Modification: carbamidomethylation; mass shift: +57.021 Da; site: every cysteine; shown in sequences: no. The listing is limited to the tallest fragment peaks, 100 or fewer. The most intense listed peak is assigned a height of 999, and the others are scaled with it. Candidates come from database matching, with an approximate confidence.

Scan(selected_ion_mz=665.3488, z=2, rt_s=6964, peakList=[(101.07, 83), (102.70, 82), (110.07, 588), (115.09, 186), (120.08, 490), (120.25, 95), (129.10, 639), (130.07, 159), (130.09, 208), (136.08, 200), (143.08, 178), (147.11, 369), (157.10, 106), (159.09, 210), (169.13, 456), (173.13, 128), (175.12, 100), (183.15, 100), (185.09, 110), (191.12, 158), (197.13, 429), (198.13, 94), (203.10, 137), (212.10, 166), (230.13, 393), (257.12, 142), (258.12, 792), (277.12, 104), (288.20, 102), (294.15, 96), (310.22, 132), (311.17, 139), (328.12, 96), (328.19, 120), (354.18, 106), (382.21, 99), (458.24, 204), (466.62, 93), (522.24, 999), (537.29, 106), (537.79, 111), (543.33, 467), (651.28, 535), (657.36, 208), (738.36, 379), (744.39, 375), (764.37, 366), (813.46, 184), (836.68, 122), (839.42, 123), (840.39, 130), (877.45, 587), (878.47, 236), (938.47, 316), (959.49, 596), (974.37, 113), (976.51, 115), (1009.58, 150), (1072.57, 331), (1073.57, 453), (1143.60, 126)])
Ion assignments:
- 147.11: y1+ +K
- 294.15: y2+ +M[+15.9949]
- 522.24: y4+ +PM
- 651.28: y5+ +E
- 764.37: y6+ +L
- 877.45: y7+ +L
- 976.51: y8+ +V
- 1073.57: y9+ +P
- 537.29: y9++
- 143.08: b2+ +AA
- 257.12: b3+ +N
- 354.18: b4+ +P
- 129.10: y1-H2O+
- 130.09: y1-NH3+
- 277.12: y2-NH3+
- 458.24: y4-CH4SO+
- 959.49: y8-NH3+
- 1009.58: y9-CH4SO+
- 115.09: a2+
- 311.17: NPV internal
- 382.21: ANPV internal
Proposed peptides:
1) AANPVLLEPMM[+15.9949]K: likely
2) AANPVLLEPM[+15.9949]MK: unlikely
Precursor neutral mass: 1328.683 Da

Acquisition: Sample details: organism: Helicobacter pylori. The protease here was trypsin.